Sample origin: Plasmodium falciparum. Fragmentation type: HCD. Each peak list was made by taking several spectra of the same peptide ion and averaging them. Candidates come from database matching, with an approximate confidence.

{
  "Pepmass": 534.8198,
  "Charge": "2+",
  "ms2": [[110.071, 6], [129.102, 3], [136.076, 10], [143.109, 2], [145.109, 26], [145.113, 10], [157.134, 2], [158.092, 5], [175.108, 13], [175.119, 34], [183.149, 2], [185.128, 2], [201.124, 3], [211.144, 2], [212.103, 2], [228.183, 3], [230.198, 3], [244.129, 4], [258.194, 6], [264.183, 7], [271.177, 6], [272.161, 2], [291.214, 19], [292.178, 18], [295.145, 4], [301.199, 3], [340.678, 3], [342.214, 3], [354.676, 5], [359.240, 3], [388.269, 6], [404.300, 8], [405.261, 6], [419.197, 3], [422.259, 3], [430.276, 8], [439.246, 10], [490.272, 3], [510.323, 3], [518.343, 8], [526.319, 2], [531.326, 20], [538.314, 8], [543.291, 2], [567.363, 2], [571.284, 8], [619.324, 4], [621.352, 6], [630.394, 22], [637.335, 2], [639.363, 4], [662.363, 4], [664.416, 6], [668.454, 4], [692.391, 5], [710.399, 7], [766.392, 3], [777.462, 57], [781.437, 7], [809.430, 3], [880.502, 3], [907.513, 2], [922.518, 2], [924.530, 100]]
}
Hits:
- [iTRAQ4plex]-FFVTAAIR 99%
Modifications: an iTRAQ 4-plex tag on the N-terminus
Elemental formula: C49[13C]3H81N12[15N]O11
Intensity explained: 49%
Cleavages seen: 7 of 7
Peak annotations: 175.119 is y1 +R | 359.240 is y3 +AI | 430.276 is y4 +A | 531.326 is y5 +T | 630.394 is y6 +V | 777.462 is y7 +F | 292.178 is b1 +[iTRAQ4plex]-F | 439.246 is b2 +F | 538.314 is b3 +V | 639.363 is b4 +T | 710.399 is b5 +A | 781.437 is b6 +A | 158.092 is y1-NH3 | 271.177 is y2-NH3 | 342.214 is y3-NH3 | 621.352 is b4-H2O | 692.391 is b5-H2O | 264.183 is a1 | 510.323 is a3 | 157.134 is int(AI-CO) | 185.128 is int(AI) | 201.124 is int(VT) | 244.129 is int(TAA) | 272.161 is int(VTA) | 145.109 is tag ion